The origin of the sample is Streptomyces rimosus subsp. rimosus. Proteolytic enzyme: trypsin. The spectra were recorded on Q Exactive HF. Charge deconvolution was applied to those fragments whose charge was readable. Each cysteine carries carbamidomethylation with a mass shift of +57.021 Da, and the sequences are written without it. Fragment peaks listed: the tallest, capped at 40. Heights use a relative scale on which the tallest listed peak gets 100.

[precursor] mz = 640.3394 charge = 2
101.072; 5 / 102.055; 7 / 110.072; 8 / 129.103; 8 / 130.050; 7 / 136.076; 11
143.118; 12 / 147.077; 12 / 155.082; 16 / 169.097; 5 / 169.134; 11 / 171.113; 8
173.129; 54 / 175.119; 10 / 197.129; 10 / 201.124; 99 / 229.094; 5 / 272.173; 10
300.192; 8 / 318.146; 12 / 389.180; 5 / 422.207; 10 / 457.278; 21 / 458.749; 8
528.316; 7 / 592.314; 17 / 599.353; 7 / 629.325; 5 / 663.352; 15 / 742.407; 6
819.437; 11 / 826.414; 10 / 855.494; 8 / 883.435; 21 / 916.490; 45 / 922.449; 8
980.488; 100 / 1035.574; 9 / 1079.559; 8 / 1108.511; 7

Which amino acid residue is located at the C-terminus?
Residue: lysine (K).

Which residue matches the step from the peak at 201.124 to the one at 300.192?
The step is 99.068; valine (V) has residue mass 99.068 and matches it.

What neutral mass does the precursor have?
Multiplying (m/z − 1.00728) by 2 gives a neutral mass of 1278.664 Da.

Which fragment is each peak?
y(1)-H2O at 129.103, immonium Y at 136.076, GL-CO internal at 143.118, PG internal at 155.082, VP-CO internal at 169.134, GL internal at 171.113, a(2) at 173.129, VP internal at 197.129, b(2) at 201.124, b(3) at 300.192, PGY internal at 318.146, PGYA internal at 389.180, y(4) at 422.207, y(6)-CH4SO at 528.316, y(6) at 592.314, y(7)-CH4SO at 599.353, y(7) at 663.352, y(9)-CH4SO at 819.437, y(8) at 826.414, y(9) at 883.435, y(10)-CH4SO at 916.490, y(10) at 980.488, y(11) at 1079.559

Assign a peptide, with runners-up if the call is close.
TVVPGYAGLGM(ox)AK
Probability: 99%
Alternative assignments: none close

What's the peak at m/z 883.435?
For m/z 883.435, the assignment is y(9): the last 9 residues (GYAGLGMAK), charge 1+.

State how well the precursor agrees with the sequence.
Calculated m/z: 640.3394; error: 0.0 ppm.

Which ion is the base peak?
m/z 980.488 is due to y(10), that is, the last 10 residues (PGYAGLGMAK), charge 1+.

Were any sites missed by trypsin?
None.